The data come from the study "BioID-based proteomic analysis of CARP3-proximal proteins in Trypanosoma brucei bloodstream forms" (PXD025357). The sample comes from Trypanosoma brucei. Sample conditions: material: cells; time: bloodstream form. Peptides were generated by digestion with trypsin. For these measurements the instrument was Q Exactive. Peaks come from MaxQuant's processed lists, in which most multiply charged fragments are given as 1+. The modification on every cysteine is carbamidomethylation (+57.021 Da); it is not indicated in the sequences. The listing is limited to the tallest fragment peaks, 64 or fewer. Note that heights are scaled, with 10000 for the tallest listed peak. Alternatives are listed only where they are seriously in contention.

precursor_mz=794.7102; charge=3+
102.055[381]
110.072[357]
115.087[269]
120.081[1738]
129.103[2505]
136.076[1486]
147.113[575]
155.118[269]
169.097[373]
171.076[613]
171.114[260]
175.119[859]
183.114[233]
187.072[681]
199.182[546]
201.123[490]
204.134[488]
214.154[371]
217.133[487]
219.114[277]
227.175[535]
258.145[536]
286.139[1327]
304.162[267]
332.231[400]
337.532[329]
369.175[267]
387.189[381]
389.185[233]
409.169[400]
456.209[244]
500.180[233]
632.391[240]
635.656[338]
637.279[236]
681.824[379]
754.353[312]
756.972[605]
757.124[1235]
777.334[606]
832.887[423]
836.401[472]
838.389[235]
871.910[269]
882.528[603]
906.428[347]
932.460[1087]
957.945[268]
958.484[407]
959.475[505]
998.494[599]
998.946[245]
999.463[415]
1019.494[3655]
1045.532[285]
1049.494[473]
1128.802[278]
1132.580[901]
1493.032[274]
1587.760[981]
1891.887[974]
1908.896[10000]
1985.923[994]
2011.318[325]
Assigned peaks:
* 147.113 = y1
* 204.134 = y2
* 332.231 = y3
* 932.460 = y9
* 1019.494 = y10
* 1132.580 = y11
* 832.887 = y16 2+
* 906.428 = y17 2+
* 1908.896 = y18
* 187.072 = b2
* 286.139 = b3
* 387.189 = b4
* 129.103 = y1-H2O
* 1891.887 = y18-NH3
* 369.175 = b4-H2O
* 456.209 = b5-H2O
* 258.145 = a3
* 171.114 = internal GL
* 183.114 = internal VT-H2O
* 201.123 = internal VT
* 102.055 = Imm-E
* 120.081 = Imm-F
Peptide: ADVTSPFGSCEVISGEDEGLKGK
Confidence: 99%
Not ruled out: nothing close
Modifications: only the fixed ones
Formula: C100H160N26O39S
Precursor error: +1.3 ppm
Explained intensity: 59%
Bonds covered: 12 of 22
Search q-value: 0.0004
Organism: Trypanosoma brucei
Order not shown by the fragments: A1-D2, G8-V12, G15-L20